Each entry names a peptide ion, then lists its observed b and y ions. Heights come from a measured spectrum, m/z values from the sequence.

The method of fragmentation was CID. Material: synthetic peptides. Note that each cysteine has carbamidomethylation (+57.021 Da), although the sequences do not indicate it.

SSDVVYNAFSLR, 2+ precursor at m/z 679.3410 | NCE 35
(288.203 : 5) (y2)
(290.098 : 11) (b3)
(375.235 : 33) (y3)
(389.167 : 22) (b4)
(485.261 : 2) (y8++)
(488.235 : 36) (b5)
(522.303 : 25) (y4)
(534.795 : 1) (y9++)
(593.341 : 15) (y5)
(635.825 : 1) (y11++)
(651.298 : 17) (b6)
(707.383 : 31) (y6)
(765.341 : 5) (b7)
(836.378 : 10) (b8)
(870.447 : 100) (y7)
(969.515 : 58) (y8)
(983.447 : 20) (b9)
(1068.584 : 5) (y9)
(1070.479 : 7) (b10)
(1183.563 : 8) (b11)

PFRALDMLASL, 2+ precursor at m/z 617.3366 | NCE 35
(219.134 : 21) (y2)
(245.128 : 7) (b2)
(290.171 : 12) (y3)
(350.692 : 7) (b6++)
(401.230 : 16) (b3)
(403.255 : 12) (y4)
(416.213 : 12) (b7++)
(472.267 : 60) (b4)
(495.276 : 21) (y9++)
(508.273 : 98) (b9++)
(534.296 : 12) (y5)
(551.789 : 74) (b10++)
(568.810 : 9) (y10++)
(585.351 : 91) (b5)
(649.323 : 42) (y6)
(700.378 : 28) (b6)
(831.418 : 30) (b7)
(833.444 : 16) (y8)
(944.502 : 53) (b8)
(989.545 : 12) (y9)
(1015.539 : 100) (b9)
(1102.571 : 9) (b10)

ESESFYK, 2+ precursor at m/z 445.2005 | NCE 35
(147.113 : 10) (y1)
(217.082 : 4) (b2)
(310.176 : 84) (y2)
(337.163 : 6) (y5++)
(457.245 : 38) (y3)
(544.277 : 100) (y4)
(673.319 : 7) (y5)

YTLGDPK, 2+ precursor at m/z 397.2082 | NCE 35
(147.113 : 1) (y1)
(244.166 : 100) (y2)
(265.118 : 35) (b2)
(378.202 : 1) (b3)
(416.214 : 11) (y4)
(529.298 : 59) (y5)
(550.251 : 89) (b5)
(630.346 : 5) (y6)

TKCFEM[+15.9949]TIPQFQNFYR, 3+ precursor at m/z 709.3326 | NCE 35
(230.150 : 4) (b2)
(338.182 : 2) (y2)
(437.714 : 2) (y6++)
(457.691 : 6) (b7++)
(485.251 : 2) (y3)
(501.743 : 5) (y7++)
(514.233 : 27) (b8++)
(550.270 : 100) (y8++)
(562.759 : 2) (b9++)
(599.294 : 5) (y4)
(606.812 : 2) (y9++)
(626.789 : 3) (b10++)
(666.292 : 3) (b5)
(700.323 : 24) (b11++)
(727.352 : 5) (y5)
(764.352 : 5) (b12++)
(795.375 : 1) (y12++)
(813.327 : 3) (b6)
(821.374 : 2) (b13++)
(874.421 : 8) (y6)
(894.908 : 3) (b14++)
(914.375 : 8) (b7)
(948.924 : 2) (y14++)
(976.440 : 4) (b15++)
(1002.479 : 2) (y7)
(1027.459 : 63) (b8)
(1099.532 : 70) (y8)

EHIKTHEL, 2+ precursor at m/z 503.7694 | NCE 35
(250.129 : 7) (y4++)
(261.145 : 9) (y2)
(267.109 : 52) (b2)
(314.177 : 4) (y5++)
(370.719 : 8) (y6++)
(373.701 : 3) (b6++)
(380.193 : 23) (b3)
(398.203 : 12) (y3)
(438.222 : 100) (b7++)
(439.248 : 67) (y7++)
(499.251 : 5) (y4)
(609.336 : 20) (b5)
(627.346 : 57) (y5)
(740.430 : 59) (y6)
(746.394 : 19) (b6)
(875.437 : 3) (b7)

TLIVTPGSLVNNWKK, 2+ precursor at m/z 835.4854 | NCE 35
(328.223 : 10) (b3)
(427.292 : 5) (b4)
(461.287 : 1) (y3)
(528.339 : 9) (b5)
(571.819 : 12) (y10++)
(575.330 : 2) (y4)
(622.343 : 22) (y11++)
(671.878 : 23) (y12++)
(682.413 : 1) (b7)
(689.373 : 6) (y5)
(728.420 : 30) (y13++)
(762.433 : 1) (b14++)
(769.445 : 2) (b8)
(784.962 : 1) (y14++)
(788.441 : 5) (y6)
(882.529 : 2) (b9)
(901.525 : 3) (y7)
(981.598 : 2) (b10)
(988.557 : 3) (y8)
(1045.579 : 6) (y9)
(1142.632 : 100) (y10)
(1209.684 : 2) (b12)
(1243.679 : 34) (y11)
(1342.748 : 12) (y12)
(1395.763 : 2) (b13)
(1455.832 : 2) (y13)

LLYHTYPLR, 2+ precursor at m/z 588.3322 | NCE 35
(175.119 : 4) (y1)
(227.175 : 9) (b2)
(288.203 : 2) (y2)
(385.256 : 62) (y3)
(390.239 : 4) (b3)
(393.716 : 36) (y6++)
(396.208 : 2) (b6++)
(444.734 : 2) (b7++)
(475.248 : 100) (y7++)
(501.276 : 5) (b8++)
(527.298 : 23) (b4)
(531.790 : 26) (y8++)
(548.319 : 50) (y4)
(628.345 : 19) (b5)
(649.367 : 84) (y5)
(786.426 : 52) (y6)
(791.409 : 14) (b6)
(888.461 : 2) (b7)
(949.489 : 34) (y7)
(1001.545 : 8) (b8)

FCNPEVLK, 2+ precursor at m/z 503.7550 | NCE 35
(260.197 : 5) (y2)
(308.106 : 45) (b2)
(359.265 : 3) (y3)
(422.149 : 9) (b3)
(585.361 : 35) (y5)
(648.245 : 2) (b5)
(699.404 : 100) (y6)
(747.313 : 4) (b6)
(859.434 : 8) (y7)
(860.397 : 7) (b7)

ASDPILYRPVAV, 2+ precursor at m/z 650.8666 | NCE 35
(189.123 : 1) (y2)
(274.103 : 3) (b3)
(371.156 : 3) (b4)
(385.245 : 22) (y4)
(465.792 : 3) (y8++)
(484.240 : 15) (b5)
(514.319 : 100) (y9++)
(541.346 : 49) (y5)
(556.809 : 10) (b10++)
(571.832 : 30) (y10++)
(592.327 : 43) (b11++)
(597.324 : 45) (b6)
(615.348 : 3) (y11++)
(704.409 : 78) (y6)
(760.388 : 36) (b7)
(817.493 : 42) (y7)
(916.489 : 44) (b8)
(930.577 : 6) (y8)
(1027.630 : 20) (y9)
(1112.610 : 13) (b10)
(1142.657 : 3) (y10)
(1183.647 : 2) (b11)

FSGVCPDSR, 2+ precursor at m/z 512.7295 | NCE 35
(175.119 : 1) (y1)
(235.108 : 15) (b2)
(262.151 : 25) (y2)
(292.129 : 6) (b3)
(317.634 : 10) (y5++)
(377.178 : 2) (y3)
(391.198 : 29) (b4)
(395.679 : 10) (y7++)
(439.195 : 9) (y8++)
(474.231 : 44) (y4)
(551.228 : 17) (b5)
(634.261 : 100) (y5)
(733.330 : 7) (y6)
(763.308 : 24) (b7)
(790.351 : 44) (y7)
(877.383 : 6) (y8)

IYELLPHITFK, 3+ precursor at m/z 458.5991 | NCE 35
(277.155 : 20) (b2)
(323.190 : 1) (y5++)
(371.716 : 8) (y6++)
(395.229 : 1) (y3)
(406.197 : 5) (b3)
(428.258 : 7) (y7++)
(484.800 : 14) (y8++)
(508.313 : 1) (y4)
(519.281 : 3) (b4)
(540.808 : 31) (b9++)
(549.321 : 100) (y9++)
(630.853 : 57) (y10++)
(632.365 : 11) (b5)
(742.425 : 17) (y6)
(855.509 : 3) (y7)
(968.593 : 1) (y8)

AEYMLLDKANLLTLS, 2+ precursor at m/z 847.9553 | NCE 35
(320.182 : 8) (y3)
(433.266 : 13) (y4)
(495.191 : 3) (b4)
(546.350 : 3) (y5)
(608.275 : 11) (b5)
(631.826 : 24) (b11++)
(660.393 : 3) (y6)
(688.368 : 26) (b12++)
(721.359 : 39) (b6)
(731.430 : 8) (y7)
(738.892 : 100) (b13++)
(795.434 : 42) (b14++)
(836.386 : 5) (b7)
(964.481 : 11) (b8)
(974.552 : 8) (y9)
(1035.518 : 11) (b9)
(1087.636 : 5) (y10)
(1149.561 : 16) (b10)
(1262.645 : 42) (b11)
(1375.729 : 50) (b12)
(1476.777 : 8) (b13)